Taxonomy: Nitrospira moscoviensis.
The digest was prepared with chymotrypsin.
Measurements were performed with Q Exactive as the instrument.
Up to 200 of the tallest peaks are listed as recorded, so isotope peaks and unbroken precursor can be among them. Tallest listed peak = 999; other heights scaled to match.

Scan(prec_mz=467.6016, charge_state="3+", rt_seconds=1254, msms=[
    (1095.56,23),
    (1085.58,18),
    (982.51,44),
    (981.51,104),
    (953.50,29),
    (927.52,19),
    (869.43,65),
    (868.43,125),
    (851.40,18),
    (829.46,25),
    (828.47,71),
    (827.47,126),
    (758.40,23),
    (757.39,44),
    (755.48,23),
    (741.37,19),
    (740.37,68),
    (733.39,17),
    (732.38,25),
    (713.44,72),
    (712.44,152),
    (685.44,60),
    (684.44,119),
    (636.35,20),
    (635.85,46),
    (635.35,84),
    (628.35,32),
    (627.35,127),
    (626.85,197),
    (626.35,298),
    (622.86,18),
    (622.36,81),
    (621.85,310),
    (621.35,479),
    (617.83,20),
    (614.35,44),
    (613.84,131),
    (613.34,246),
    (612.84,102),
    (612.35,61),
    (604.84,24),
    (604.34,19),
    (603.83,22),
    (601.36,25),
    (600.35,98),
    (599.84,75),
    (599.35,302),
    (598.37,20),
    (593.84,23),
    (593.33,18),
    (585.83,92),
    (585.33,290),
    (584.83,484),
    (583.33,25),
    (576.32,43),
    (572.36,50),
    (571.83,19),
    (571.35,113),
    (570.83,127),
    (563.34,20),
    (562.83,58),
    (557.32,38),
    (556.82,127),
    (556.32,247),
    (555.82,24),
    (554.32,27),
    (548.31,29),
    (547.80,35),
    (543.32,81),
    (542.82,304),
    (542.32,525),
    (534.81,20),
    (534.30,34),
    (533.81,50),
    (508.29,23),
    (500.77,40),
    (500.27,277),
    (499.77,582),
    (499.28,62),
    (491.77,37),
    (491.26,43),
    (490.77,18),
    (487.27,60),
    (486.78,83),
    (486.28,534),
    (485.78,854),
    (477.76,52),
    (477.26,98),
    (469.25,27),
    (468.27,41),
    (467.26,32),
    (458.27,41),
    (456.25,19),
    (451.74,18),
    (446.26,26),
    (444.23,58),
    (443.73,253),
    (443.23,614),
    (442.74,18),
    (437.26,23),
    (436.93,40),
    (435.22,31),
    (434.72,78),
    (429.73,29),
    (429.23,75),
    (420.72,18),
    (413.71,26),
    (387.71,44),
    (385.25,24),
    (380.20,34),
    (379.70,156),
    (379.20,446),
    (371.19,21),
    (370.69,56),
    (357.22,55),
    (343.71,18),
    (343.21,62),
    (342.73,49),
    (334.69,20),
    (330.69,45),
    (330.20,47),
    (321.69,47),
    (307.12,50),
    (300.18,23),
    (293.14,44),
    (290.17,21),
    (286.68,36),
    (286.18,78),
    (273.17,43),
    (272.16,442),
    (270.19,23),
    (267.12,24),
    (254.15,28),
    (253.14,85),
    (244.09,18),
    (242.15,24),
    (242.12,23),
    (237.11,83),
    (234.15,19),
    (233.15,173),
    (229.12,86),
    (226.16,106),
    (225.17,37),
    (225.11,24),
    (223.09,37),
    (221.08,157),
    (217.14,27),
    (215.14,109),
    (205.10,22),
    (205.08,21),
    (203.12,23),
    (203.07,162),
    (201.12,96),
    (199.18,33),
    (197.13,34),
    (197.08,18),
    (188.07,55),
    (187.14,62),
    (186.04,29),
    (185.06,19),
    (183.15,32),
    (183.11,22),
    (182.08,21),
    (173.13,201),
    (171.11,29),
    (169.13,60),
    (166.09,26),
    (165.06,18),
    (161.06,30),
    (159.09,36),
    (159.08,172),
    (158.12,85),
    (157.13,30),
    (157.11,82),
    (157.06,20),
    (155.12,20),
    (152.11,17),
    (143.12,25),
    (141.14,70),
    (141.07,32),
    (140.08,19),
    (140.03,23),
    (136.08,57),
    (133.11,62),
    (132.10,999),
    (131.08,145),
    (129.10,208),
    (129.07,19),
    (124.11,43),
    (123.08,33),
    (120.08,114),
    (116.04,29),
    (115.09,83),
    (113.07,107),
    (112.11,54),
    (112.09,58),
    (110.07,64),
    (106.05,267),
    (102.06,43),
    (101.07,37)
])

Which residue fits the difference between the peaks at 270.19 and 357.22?
A gap of 87.03 fits serine (S), residue mass 87.03.

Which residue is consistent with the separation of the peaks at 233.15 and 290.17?
The match is glycine (G): gap 57.02, residue mass 57.02.

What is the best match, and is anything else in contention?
{"RLSERDQLIGTL": "confident, 99%"}

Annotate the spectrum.
101.07 immonium Q | 102.06 immonium E | 112.09 immonium R-NH3 | 131.08 GT-CO internal | 132.10 y1 | 133.11 y1 iso1 | 141.07 GT-H2O internal | 143.12 IG-CO internal | 159.08 GT internal | 171.11 IG internal | 173.13 LS-CO internal | 183.11 LS-H2O internal | 201.12 LS internal | 215.14 y2-H2O | 233.15 y2 | 234.15 y2 iso1 | 242.15 QL internal | 244.09 DQ internal | 270.19 b2 | 272.16 y3-H2O | 273.17 y3-H2O iso1 | 290.17 y3 | 321.69 b5++ | 357.22 b3 | 370.69 b6-NH3++ | 371.19 b6-NH3++ iso1 | 379.20 b6++ | 379.70 b6++ iso1 | 380.20 b6++ iso2 | 385.25 y4-H2O | 434.72 b7-NH3++ | 435.22 b7-NH3++ iso1 | 443.23 b7++ | 443.73 b7++ iso1 | 444.23 b7++ iso2 | 469.25 b4-NH3 | 490.77 b8-H2O++ | 491.26 b8-NH3++ | 499.77 b8++ | 500.27 b8++ iso1 | 500.77 b8++ iso2 | 547.80 b9-NH3++ | 548.31 b9-NH3++ iso1 | 556.32 b9++ | 556.82 b9++ iso1 | 557.32 b9++ iso2 | 576.32 b10-NH3++ | 584.83 b10++ | 585.33 b10++ iso1 | 585.83 b10++ iso2 | 626.35 b11-H2O++ | 626.85 b11-H2O++ iso1 | 627.35 b11-H2O++ iso2 | 635.35 b11++ | 635.85 b11++ iso1 | 636.35 b11++ iso2 | 740.37 b6-NH3 | 741.37 b6-NH3 iso1 | 868.43 b7-NH3 | 869.43 b7-NH3 iso1 | 981.51 b8-NH3 | 982.51 b8-NH3 iso1